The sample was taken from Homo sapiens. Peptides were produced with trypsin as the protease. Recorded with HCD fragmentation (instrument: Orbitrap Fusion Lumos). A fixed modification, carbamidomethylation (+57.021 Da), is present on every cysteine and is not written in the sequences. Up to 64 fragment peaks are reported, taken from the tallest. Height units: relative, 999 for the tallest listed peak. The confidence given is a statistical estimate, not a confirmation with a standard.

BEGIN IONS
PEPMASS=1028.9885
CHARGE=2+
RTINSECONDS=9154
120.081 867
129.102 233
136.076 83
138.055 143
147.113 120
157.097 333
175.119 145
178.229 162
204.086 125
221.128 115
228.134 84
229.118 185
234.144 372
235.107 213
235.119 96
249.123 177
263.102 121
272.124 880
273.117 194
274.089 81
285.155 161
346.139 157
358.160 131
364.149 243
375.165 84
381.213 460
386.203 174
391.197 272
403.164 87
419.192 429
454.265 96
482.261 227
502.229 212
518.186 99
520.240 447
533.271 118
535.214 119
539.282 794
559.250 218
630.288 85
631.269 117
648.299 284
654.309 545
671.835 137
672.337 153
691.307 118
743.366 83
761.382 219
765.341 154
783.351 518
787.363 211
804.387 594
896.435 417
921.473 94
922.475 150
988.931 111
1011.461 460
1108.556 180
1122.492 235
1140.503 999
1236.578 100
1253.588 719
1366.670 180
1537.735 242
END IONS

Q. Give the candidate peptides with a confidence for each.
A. (carb)-LDFTGNLIEDIEDGTFSK
Probability correct: 85%
Could also be: none

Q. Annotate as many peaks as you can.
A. 147.11 [y1+], 234.14 [y2+], 381.21 [y3+], 482.26 [y4+], 539.28 [y5+], 654.31 [y6+], 783.35 [y7+], 896.44 [y8+], 1011.46 [y9+], 1140.50 [y10+], 1253.59 [y11+], 1366.67 [y12+], 1537.74 [y14+], 157.10 [b1+], 272.12 [b2+], 419.19 [b3+], 520.24 [b4+], 691.31 [b6+], 804.39 [b7+], 765.34 [y7-H2O+], 1122.49 [y10-H2O+], 502.23 [b4-H2O+], 559.25 [b5-H2O+], 787.36 [b7-NH3+], 129.10 [a1+], 391.20 [a3+], 221.13 [internal FT-CO], 228.13 [internal NL], 229.12 [internal DI], 235.11 [internal FS], 249.12 [internal FT], 263.10 [internal DF], 273.12 [internal TGN], 285.16 [internal GNL], 346.14 [internal DFT-H2O], 358.16 [internal IED], 364.15 [internal DFT], 386.20 [internal TGNL], 120.08 [imm F]